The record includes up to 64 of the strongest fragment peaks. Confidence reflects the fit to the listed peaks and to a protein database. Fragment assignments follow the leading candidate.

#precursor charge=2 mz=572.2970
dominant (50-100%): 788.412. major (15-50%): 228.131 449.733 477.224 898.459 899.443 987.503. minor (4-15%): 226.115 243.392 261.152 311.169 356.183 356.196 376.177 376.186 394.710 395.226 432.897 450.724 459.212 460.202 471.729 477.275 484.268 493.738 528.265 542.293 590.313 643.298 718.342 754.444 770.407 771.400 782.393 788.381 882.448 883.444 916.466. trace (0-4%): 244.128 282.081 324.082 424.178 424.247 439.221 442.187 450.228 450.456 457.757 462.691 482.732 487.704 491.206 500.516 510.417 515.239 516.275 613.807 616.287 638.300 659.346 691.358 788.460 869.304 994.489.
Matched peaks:
261.152: y2 +NK
376.186: y3 +D
477.224: y4 +T
590.313: y5 +I
691.358: y6 +T
788.412: y7 +P
394.710: y7^2
916.466: y8 +Q
987.503: y9 +A
228.131: b2 +(cam)-VA
356.196: b3 +Q
883.444: b8
244.128: y2-NH3
459.212: y4-H2O
460.202: y4-NH3
770.407: y7-H2O
771.400: y7-NH3
898.459: y8-H2O
899.443: y8-NH3
449.733: y8-H2O^2
450.228: y8-NH3^2
226.115: internal QP
528.265: internal PTITD
Likeliest peptide: (cam)-VAQPTITDNK
Confidence: good
Chemical formula: C48H82N14O18; Intensity explained: 64%; Source protein: Filamin-A (FLNA, P21333); Location: 1815-1824

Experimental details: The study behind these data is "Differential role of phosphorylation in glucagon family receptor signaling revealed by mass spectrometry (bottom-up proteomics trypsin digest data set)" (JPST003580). Sample organism: Homo sapiens. Experimental condition: strain: FreeStyle 293-F; material: cells; treatment: GIP (1-42); dose: 1 µM; time: 10 min. Digestion protease: trypsin.